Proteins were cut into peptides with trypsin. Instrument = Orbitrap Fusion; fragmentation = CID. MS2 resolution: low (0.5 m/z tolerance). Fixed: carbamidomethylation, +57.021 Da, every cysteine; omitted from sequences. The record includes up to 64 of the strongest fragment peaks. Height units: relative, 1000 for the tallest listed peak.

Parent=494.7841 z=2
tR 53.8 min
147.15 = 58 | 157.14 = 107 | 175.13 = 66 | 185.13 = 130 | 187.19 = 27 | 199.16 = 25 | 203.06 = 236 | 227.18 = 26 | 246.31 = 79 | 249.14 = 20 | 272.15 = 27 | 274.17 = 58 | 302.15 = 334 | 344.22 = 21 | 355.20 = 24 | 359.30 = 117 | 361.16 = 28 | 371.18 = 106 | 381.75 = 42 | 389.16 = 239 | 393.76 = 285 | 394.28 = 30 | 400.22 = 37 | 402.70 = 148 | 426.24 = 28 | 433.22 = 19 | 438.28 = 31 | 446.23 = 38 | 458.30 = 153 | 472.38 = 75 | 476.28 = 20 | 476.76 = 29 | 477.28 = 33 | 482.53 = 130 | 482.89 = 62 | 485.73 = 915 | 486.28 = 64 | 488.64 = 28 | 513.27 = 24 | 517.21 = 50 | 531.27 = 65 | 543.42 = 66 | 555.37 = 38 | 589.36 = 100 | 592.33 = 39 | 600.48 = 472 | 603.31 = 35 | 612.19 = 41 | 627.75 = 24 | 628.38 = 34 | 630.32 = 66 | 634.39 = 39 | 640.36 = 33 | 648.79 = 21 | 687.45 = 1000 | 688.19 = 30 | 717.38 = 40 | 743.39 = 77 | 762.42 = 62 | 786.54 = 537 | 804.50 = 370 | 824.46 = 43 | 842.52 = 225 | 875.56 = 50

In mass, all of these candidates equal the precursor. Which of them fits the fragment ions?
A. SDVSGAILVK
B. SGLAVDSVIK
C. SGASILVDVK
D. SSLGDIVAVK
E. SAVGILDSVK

SDVSGAILVK (A). Matched b and y fragment ions: 19 for A, 6 for B, 7 for C, 5 for D and 4 for E.

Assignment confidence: confident, 99%
Annotation: 687.45 is y(7), 485.73 is precursor-H2O 2+, 786.54 is y(8), 600.48 is y(6), 302.15 is b(3), 393.76 is y(8) 2+, 389.16 is b(4), 203.06 is b(2), 842.52 is b(9), 185.13 is b(2)-H2O, 359.30 is y(3), 371.18 is b(4)-H2O, 246.31 is y(2), 743.39 is b(8), 472.38 is y(4), 543.42 is y(5), 175.13 is a(2), 630.32 is b(7), 147.15 is y(1), 274.17 is a(3), 517.21 is b(6), 824.46 is b(9)-H2O, 446.23 is b(5), 361.16 is a(4), 344.22 is y(7) 2+